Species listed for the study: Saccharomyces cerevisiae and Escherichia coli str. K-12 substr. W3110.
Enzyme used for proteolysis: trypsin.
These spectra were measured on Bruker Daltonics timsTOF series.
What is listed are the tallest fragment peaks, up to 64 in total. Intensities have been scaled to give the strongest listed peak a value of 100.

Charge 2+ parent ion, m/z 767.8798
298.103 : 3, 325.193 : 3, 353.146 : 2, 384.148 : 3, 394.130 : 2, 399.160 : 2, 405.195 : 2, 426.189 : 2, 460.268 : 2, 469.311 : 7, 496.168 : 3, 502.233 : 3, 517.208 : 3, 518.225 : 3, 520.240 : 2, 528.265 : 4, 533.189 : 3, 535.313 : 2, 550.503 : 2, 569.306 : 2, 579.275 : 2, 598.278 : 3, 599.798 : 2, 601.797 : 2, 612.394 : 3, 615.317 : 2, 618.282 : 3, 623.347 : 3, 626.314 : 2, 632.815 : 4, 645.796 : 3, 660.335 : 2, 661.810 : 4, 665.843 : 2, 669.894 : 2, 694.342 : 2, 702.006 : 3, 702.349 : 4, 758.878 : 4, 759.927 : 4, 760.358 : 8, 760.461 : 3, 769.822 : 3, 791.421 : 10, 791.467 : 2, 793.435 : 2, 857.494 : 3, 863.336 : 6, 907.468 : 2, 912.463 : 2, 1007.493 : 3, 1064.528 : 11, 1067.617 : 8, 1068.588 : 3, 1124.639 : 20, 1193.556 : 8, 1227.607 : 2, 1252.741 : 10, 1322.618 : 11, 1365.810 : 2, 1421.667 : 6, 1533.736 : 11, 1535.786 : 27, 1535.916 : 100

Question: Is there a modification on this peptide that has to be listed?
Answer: No, none to report.

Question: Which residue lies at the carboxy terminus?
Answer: Residue: leucine or isoleucine (L/I).

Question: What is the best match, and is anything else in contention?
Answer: LVEEGTDPAYAEKL
How sure: firm, 99%

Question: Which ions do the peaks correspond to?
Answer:
y4: 460.268
b5: 528.265
y5: 623.347
y12 2+: 661.810
b13 2+: 702.349
parent-H2O 2+: 758.878
y7: 791.421
y9: 1007.493
y10: 1064.528
y11: 1193.556
y12: 1322.618
y13: 1421.667

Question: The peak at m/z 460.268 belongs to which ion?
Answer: The ion y4 accounts for m/z 460.268: the last 4 residues (AEKL), charge 1+.

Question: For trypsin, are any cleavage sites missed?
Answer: Yes: after K13 (1 in all).

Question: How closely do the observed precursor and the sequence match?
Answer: Since the calculated m/z is 767.8854, the error works out to -7.3 ppm.